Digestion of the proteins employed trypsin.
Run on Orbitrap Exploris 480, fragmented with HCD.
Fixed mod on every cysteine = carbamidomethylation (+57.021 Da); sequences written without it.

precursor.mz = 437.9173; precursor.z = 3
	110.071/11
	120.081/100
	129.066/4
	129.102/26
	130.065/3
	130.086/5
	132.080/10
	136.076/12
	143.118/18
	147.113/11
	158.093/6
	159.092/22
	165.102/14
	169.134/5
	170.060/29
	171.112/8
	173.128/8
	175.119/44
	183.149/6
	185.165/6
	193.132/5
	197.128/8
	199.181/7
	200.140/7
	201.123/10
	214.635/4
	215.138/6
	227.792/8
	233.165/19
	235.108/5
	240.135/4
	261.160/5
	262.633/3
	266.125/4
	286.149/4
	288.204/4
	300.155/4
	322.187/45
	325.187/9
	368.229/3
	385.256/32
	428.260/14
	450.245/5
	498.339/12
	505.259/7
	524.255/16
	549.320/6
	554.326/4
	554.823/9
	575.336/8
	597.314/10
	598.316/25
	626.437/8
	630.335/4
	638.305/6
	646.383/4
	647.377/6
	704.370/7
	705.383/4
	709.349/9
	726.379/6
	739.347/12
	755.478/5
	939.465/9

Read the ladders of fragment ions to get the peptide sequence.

A neutral mass of 1310.730 Da follows from the precursor at m/z 437.9173 with charge 3+.

y ladder (C-terminus first), start = water + proton (19.018):
y1 175.119: +156.101 = R
y2 288.204: +113.085 = L/I
y3 385.256: +97.052 = P
y4 498.339: +113.083 = L/I
y5 626.437: +128.098 = K
y6 755.478: +129.041 = E
Final y -> MH+: 556.26 = an unassigned stretch

These steps get as far as {556.26}EKLPLR, leaving the gaps open. L stands for leucine or isoleucine, which have the same mass.

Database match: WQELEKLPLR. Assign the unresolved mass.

556.26 = WQEL (calculated 556.265)
Whole peptide: calculated 1310.735 Da, measured 1310.730.

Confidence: firm
Annotated peaks: y1-NH3+ 158.093; immonium W 159.092; y1+ 175.119; y3++ 193.132; y2+ 288.204; y3-NH3+ 368.229; y3+ 385.256; y4+ 498.339; y9-H2O++ 554.326; y9-NH3++ 554.823; y5+ 626.437; y6+ 755.478
Further peaks fit a co-eluting peptide: FLISLTNPHDR (3+), giving b2+ 261.160; y4+ 524.255; y5+ 638.305; y6+ 739.347; y8+ 939.465